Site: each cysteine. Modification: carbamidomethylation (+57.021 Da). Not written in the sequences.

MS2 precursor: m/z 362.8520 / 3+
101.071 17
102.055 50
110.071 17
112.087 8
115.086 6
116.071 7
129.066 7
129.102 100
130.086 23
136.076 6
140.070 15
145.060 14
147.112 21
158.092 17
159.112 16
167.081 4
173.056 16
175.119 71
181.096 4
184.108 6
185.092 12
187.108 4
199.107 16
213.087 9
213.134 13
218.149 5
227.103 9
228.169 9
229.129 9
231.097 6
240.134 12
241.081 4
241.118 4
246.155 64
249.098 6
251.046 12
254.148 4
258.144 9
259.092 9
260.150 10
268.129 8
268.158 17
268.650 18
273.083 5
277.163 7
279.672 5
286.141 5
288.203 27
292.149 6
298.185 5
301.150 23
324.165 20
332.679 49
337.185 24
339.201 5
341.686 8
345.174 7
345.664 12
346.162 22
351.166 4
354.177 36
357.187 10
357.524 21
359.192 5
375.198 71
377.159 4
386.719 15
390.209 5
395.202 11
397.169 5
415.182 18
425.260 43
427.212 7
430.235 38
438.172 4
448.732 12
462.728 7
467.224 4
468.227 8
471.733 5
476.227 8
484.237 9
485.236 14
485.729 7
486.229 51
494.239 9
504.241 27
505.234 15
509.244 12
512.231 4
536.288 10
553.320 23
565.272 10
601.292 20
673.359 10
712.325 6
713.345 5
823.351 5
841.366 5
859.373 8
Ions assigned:
175.119  y1
246.155  y2
375.198  y3
504.241  y4
601.292  y5
301.150  y5^2+
859.373  y7
494.239  y8^2+
228.169  b2
158.092  y1-NH3
229.129  y2-NH3
357.187  y3-H2O
486.229  y4-H2O
712.325  y6-H2O
841.366  y7-H2O
485.236  y8-H2O^2+
485.729  y8-NH3^2+
339.201  b3-H2O
484.237  internal KEEP
102.055  E immonium
112.087  R-NH3 immonium
Call: VKEEPEEAR (confidence 99%)
Calculated mass: 1085.5353 Da; Precursor error: -1.0 ppm; Intensity explained: 33%; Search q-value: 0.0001; Protein match: Uncharacterized protein (AXG93_4486s1110, A0A176W938); Organism: Marchantia polymorpha; Measured neutral mass: 1085.534 Da; Residues whose order the peaks leave open: none

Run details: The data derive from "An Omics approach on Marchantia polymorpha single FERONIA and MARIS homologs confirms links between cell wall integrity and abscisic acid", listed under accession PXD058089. The specimen is from Marchantia polymorpha. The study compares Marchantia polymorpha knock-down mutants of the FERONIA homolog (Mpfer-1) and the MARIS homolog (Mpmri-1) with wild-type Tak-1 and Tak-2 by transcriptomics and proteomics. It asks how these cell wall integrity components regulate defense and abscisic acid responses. The sample: run type: fraction series; material: thallus with rhizoids; pooled conditions: Tak-1, Tak-2, Mpfer-1, Mpmri-1; extract: strong cation exchange fractionation; fraction: SCX fraction 7. Protease for the digest: trypsin. MS instrument: Q Exactive Plus | fragmentation: HCD.